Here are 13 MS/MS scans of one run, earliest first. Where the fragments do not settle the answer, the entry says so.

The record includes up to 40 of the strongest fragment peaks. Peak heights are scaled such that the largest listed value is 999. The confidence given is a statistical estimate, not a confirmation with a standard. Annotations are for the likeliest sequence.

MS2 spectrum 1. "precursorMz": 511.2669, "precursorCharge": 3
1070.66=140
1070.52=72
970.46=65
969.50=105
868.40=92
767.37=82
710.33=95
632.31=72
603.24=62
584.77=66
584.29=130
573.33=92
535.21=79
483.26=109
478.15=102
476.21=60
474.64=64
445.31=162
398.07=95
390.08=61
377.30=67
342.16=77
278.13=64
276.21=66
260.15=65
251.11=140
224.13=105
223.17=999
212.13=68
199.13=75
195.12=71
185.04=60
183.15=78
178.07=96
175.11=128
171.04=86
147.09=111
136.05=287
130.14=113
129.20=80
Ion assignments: y1-17 (130.14), immonium Y (136.05), y1 (147.09), y4^2 or a2 (223.17), b2 (251.11), y2 (260.15), y11^3 (390.08), y4 (445.31), y5 (573.33), y11^2 (584.29), y12-18^2 (632.31), y6 (710.33), y7 (767.37), y8 (868.40), y9 (969.50), y9 isotope (970.46), y10 (1070.66)
Suggested sequence: SYNPTTTGHKGQIK (prob. 99%)
Elemental formula: C66H106N20O22
Precursor error: -0.1 ppm
Explained intensity: 61%
Cleavages seen: 11 of 13
Order taken from the database: S1-Y2, G11-Q12

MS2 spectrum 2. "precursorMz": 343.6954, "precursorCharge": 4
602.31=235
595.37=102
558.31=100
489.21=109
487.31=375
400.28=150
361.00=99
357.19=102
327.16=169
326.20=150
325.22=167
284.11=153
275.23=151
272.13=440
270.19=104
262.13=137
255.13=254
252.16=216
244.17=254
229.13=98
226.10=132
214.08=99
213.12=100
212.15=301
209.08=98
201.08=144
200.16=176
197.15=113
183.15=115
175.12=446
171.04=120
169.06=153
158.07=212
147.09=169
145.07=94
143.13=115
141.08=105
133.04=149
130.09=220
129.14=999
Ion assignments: y1-17 (158.07), y1 (175.12), b2-17 (183.15), b2 (200.16), y4^2 (244.17), y2-17 (255.13), y2 (272.13), y3 (400.28), y4 (487.31), y5 (602.31)
Suggested sequence: AKLGEVATDSKPR (prob. 99%)
Elemental formula: C58H102N18O20
Precursor error: +0.5 ppm
Explained intensity: 35%
Cleavages seen: 6 of 12
Order taken from the database: A1-K2, L3-T8

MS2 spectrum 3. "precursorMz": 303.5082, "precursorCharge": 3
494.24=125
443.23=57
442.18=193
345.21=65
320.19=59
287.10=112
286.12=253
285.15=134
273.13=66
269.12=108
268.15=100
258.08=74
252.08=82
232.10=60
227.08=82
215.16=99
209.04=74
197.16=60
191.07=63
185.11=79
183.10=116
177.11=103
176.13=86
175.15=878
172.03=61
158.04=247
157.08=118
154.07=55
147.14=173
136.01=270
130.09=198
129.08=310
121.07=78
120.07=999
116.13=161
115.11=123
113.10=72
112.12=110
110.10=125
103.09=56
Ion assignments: no ion series assigned
Suggested sequence: unidentified

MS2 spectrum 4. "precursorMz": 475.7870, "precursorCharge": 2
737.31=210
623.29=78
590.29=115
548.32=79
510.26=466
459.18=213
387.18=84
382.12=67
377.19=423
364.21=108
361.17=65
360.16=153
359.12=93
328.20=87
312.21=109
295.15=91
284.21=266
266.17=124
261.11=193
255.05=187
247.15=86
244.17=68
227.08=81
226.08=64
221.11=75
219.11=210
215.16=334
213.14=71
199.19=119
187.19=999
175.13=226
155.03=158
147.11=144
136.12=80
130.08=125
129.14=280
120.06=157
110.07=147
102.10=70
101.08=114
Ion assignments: immonium H (110.07), y1-18 (129.14), y1 (147.11), a2 (187.19), b2 (215.16), y2-18 (266.17), y2 (284.21), y5^2 (312.21), b3 (328.20), y4 (510.26), y5 (623.29)
Suggested sequence: TLLIPEHK (prob. 85%)
Elemental formula: C44H75N11O12
Precursor error: -0.2 ppm
Explained intensity: 44%
Cleavages seen: 5 of 7
Order taken from the database: T1-L2, P5-E6

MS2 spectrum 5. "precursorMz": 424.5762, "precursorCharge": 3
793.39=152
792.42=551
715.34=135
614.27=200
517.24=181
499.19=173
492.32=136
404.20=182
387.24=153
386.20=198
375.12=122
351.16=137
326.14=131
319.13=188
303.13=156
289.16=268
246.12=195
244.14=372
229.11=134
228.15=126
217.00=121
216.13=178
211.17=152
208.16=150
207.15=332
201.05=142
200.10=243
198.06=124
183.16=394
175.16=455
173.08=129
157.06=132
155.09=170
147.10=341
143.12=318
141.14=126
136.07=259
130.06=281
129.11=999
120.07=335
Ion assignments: y1-18 (157.06), a2 (173.08), y1 (175.16), b2-18 (183.16), y2 (289.16), y3 (386.20), b9^2 (492.32), y4 (499.19)
Suggested sequence: ISSKPLM[+15.9949]LPNR (prob. 98%)
Elemental formula: C55H98N16O16S
Precursor error: +0.0 ppm
Explained intensity: 20%
Cleavages seen: 4 of 10
Order taken from the database: I1-M7

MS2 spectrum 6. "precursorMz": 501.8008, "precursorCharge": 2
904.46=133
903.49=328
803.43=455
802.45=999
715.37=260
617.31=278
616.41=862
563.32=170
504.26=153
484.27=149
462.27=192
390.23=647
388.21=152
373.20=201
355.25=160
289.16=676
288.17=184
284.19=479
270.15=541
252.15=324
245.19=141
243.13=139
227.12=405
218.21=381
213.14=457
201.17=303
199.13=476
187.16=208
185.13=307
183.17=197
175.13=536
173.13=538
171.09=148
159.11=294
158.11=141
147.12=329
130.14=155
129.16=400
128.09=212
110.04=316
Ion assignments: y1-17 (158.11), a2 (173.13), y1 (175.13), b2-18 (183.17), b2 (201.17), y5-18^2 (243.13), y2-17 (245.19), y5^2 (252.15), b3-18 (270.15), b3 (288.17), y4-17 (373.20), y4 (390.23), y6 (616.41), y6 isotope (617.31), y7 (715.37), y8 (802.45), y8 isotope (803.43), y9 (903.49), y9 isotope (904.46)
Suggested sequence: VTSVLIGASR (prob. 99%)
Elemental formula: C43H79N13O14
Precursor error: +0.1 ppm
Explained intensity: 54%
Cleavages seen: 7 of 9
Order taken from the database: G7-S9

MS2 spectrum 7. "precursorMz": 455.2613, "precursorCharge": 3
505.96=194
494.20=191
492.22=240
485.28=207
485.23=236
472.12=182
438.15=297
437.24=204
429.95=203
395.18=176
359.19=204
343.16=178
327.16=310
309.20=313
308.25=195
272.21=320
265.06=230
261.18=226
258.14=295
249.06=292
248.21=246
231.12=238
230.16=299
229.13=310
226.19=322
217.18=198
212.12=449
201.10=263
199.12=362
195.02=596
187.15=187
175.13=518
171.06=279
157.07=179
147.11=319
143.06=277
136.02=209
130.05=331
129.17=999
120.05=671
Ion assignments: y1-18 (157.07), y1 (175.13), b2 (195.02), y2 (272.21), y4 (472.12)
Suggested sequence: HGVDKLLEVTPR (prob. 40%)

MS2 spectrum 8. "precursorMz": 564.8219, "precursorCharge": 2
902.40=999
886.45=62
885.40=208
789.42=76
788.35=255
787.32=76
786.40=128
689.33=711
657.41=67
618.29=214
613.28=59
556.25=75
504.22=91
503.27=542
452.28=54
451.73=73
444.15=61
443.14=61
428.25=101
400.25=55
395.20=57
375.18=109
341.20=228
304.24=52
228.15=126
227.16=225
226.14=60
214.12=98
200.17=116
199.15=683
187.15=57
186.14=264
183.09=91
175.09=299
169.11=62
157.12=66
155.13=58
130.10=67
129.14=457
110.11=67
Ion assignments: no ion series assigned
Suggested sequence: unknown

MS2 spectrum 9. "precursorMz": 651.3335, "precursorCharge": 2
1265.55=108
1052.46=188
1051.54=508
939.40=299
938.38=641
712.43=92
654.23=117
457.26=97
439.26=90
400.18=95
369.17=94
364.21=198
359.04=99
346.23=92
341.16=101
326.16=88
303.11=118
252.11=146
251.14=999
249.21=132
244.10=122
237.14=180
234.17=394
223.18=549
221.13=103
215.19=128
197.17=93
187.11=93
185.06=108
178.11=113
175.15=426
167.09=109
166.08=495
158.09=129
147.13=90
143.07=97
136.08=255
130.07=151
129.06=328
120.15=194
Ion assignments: immonium Y (136.08), y1-17 (158.09), y1 (175.15), y2-17 (215.19), a2 (223.18), b2 (251.14), b3-18 (346.23), b3 (364.21), y9 (938.38), y9 isotope (939.40), y10 (1051.54)
Suggested sequence: IHIGLDNYSGGR (prob. 90%)
Elemental formula: C56H88N18O18
Precursor error: +0.0 ppm
Explained intensity: 50%
Cleavages seen: 3 of 11
Order taken from the database: I1-H2, G4-G11

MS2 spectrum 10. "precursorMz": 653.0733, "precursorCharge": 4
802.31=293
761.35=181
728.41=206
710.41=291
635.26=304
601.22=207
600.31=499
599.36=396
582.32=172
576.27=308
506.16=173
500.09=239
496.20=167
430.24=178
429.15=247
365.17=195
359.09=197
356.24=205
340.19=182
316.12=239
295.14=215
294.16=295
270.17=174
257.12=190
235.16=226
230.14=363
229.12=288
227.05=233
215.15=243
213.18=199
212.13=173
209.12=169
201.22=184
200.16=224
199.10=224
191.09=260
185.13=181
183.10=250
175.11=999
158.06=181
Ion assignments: no ion series assigned
Suggested sequence: not identified

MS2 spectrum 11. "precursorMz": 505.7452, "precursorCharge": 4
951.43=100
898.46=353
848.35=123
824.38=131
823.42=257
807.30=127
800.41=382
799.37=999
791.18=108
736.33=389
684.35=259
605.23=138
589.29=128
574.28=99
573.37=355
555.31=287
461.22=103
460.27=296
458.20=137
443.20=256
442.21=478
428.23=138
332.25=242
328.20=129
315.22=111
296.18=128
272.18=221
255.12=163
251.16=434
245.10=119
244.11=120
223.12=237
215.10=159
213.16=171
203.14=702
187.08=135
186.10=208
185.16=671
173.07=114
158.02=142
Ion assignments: a2 (251.16), y3-17 (315.22), y3 (332.25), b7^2 or y4-18 (442.21), y4 (460.27), y4 isotope (461.22), y5-18 or b10-17^2 (555.31), y5 (573.37), y5 isotope (574.28), b5-18 (589.29), b6 or y6 (736.33), y7 (823.42), y7 isotope (824.38), y9 (951.43)
Suggested sequence: FMGRDEFADGASYLQGKK (prob. 90%)
Elemental formula: C89H134N24O28S
Precursor error: -0.2 ppm
Explained intensity: 35%
Cleavages seen: 5 of 17
Order taken from the database: F1-D9, G10-A11, S12-Y13, G16-K18

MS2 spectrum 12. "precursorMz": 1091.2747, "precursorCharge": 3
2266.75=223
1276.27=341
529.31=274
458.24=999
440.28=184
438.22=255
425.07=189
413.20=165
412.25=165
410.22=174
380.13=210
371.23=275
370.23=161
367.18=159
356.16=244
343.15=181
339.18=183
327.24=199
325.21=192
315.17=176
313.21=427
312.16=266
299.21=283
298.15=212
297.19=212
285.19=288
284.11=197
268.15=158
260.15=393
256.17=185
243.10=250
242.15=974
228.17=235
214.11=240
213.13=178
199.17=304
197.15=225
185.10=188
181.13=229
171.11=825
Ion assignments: b2 (171.11), y3^2 (181.13), a3 (214.11), b3 (242.15), y2 (260.15), a4 (285.19), b4 (313.21), y3-18 (343.15), y4-18 (440.28), y4 (458.24), y5 (529.31)
Suggested sequence: VAAALGATLLLEHC[+57.0215]KPDVIINTGSAGGLAPTLK (prob. 60%)

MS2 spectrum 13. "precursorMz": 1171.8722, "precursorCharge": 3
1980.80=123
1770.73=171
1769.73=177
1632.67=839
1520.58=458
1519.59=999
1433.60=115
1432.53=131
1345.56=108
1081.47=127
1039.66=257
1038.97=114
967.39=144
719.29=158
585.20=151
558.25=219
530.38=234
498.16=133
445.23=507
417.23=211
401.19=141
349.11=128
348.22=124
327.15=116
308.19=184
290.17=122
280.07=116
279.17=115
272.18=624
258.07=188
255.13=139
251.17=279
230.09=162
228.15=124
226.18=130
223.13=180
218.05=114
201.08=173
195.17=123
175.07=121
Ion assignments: y1 (175.07), y3^2 (201.08), a3 (230.09), y2-17 (255.13), b3 (258.07), y2 (272.18), y3 (401.19), y4-17 (498.16), y6 (719.29), y8 (967.39), y18^2 (1038.97), y9 (1081.47), y11 (1345.56), y12 (1432.53), y12 isotope (1433.60), y13 (1519.59), y13 isotope (1520.58), y14 (1632.67), y15 (1769.73), y15 isotope (1770.73)
Suggested sequence: SGLNDDEQYGC[+57.0215]VVPPIHLSSTYNFTGFNEPR (prob. 90%)
Elemental formula: C154H225N41O52S
Precursor error: +0.1 ppm
Explained intensity: 59%
Cleavages seen: 13 of 30
Order taken from the database: S1-L3, N4-V13, P14-I16, T21-Y22, F24-T25, G26-N28

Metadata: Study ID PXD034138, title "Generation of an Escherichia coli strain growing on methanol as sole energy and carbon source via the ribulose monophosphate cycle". Organism: Escherichia coli. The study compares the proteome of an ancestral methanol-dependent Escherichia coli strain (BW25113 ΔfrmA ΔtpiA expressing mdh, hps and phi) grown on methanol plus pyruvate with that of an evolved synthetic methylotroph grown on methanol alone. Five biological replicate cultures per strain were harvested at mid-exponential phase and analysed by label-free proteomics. Sample details: material: cells. Digestion: trypsin. What were the spectra measured on? Orbitrap Fusion Lumos. Fragment masses are of low resolution, good to about 0.5 m/z.